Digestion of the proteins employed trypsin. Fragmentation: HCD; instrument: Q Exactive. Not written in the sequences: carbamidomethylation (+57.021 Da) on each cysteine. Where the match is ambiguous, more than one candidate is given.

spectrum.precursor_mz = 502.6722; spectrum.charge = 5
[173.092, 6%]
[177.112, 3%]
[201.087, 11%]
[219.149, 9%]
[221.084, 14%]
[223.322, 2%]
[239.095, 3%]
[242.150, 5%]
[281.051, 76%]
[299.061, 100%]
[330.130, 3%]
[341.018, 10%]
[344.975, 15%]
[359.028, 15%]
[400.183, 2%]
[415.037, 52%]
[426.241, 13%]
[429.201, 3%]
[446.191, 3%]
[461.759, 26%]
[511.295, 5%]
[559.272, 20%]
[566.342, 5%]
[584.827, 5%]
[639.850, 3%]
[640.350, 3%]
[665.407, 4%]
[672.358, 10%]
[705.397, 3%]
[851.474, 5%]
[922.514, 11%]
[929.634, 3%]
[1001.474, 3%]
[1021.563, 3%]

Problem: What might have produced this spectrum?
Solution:
1. KSDDLIAEEVIQFVAGEVGPHKK, 99%

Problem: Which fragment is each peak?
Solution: 330.13 internal-AEE, 426.24 y8²⁺, 429.20 internal-AEEV, 446.19 b4, 461.76 y9²⁺, 511.30 y10²⁺, 559.27 b5, 566.34 y5, 584.83 y11²⁺, 639.85 y12-H2O²⁺, 640.35 y12-NH3²⁺, 665.41 y6, 672.36 b6, 705.40 y13²⁺, 851.47 y8, 922.51 y9, 1001.47 b9, 1021.56 y10

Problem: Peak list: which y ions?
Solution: y5, y6, y8, y9, y10, y11 and y13.

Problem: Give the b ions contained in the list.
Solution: b4, b5, b6 and b9.

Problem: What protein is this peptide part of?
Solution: Luciferin 4-monooxygenase (TRIADDRAFT_56199, B3RXG4, Trichoplax adhaerens), residues 437 to 459.

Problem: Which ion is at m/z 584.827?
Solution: Assignment for m/z 584.827: y11²⁺, i.e. the last 11 residues (FVAGEVGPHKK), charge 2+.